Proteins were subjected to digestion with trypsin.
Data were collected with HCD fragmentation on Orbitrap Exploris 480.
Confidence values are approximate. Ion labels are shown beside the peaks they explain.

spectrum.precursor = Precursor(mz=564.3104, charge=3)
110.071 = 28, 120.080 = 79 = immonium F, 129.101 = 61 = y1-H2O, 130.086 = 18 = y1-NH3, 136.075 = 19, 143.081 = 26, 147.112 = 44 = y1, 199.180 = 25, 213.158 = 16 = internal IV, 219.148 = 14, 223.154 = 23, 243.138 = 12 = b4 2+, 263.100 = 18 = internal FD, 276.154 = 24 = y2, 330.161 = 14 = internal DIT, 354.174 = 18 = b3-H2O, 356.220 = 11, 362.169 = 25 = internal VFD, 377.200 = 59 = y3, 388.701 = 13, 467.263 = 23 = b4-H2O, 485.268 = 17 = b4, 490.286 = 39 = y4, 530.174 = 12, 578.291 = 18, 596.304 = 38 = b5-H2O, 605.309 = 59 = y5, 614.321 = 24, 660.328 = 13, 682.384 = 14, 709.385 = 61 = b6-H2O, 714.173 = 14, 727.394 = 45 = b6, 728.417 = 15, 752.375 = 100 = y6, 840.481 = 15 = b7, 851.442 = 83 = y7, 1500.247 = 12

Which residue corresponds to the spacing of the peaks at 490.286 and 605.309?
A residue mass of 115.027, that of aspartate (D), matches the observed gap of 115.023.

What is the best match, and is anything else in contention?
ENKIELIVFDITEK (0.99)

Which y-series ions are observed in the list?
y1, y2, y3, y4, y5, y6 and y7.

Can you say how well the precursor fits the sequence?
From the calculated m/z, 564.3136, an error of -5.6 ppm follows.

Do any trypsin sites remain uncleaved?
1, on the C-terminal side of K3.